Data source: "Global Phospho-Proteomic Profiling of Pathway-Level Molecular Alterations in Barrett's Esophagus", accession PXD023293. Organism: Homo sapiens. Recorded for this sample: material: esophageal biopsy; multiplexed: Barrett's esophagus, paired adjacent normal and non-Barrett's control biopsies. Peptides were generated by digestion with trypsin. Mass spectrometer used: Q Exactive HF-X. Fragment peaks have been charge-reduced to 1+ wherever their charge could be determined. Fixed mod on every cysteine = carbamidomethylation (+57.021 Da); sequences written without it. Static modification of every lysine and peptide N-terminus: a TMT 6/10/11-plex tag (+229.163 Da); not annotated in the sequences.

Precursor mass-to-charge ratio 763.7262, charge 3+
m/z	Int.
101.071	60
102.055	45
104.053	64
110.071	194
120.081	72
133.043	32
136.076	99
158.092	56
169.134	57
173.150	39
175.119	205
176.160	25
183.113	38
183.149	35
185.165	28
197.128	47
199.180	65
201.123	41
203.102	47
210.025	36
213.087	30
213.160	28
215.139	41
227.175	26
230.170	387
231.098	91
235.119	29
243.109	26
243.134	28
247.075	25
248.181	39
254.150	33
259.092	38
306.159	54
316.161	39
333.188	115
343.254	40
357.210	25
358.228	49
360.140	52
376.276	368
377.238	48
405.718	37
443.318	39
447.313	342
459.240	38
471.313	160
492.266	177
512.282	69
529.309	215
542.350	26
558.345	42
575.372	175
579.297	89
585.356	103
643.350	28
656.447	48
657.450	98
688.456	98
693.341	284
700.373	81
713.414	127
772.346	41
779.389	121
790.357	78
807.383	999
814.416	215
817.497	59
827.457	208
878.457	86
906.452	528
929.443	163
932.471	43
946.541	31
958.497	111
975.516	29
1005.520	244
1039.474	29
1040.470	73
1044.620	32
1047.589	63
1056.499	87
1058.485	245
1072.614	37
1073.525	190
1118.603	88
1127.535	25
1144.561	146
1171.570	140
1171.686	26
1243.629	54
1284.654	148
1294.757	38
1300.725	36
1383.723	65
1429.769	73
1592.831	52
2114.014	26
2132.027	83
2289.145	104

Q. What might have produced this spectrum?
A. {"FDSNNVVLIEDNGNPVGTR": "very strong, 99%"}

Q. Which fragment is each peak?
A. b5 at 807.383, b6 at 906.452, intact tag at 230.170, b4 at 693.341, y10 at 1058.485, b7 at 1005.520, y5 at 529.309, y8 at 814.416, y1 at 175.119, b2 at 492.266, y9 at 929.443, y12 at 1284.654, y11 at 1171.570, a5 at 779.389, y3 at 333.188, b3 at 579.297, b8 at 1118.603, a6 at 878.457, y7 at 700.373, b5-NH3 at 790.357, y10-H2O at 1040.470, F immonium at 120.081, y5-NH3 at 512.282, int. LI-CO at 199.180, y13 at 1383.723, int. PV-CO at 169.134, y1-NH3 at 158.092, b1 at 377.238, int. PV at 197.128, E immonium at 102.055, int. IE-CO at 215.139, y3-NH3 at 316.161, int. PVG at 254.150, int. IE at 243.134, int. VL-CO at 185.165, y6 at 643.350, int. VL at 213.160, int. LI at 227.175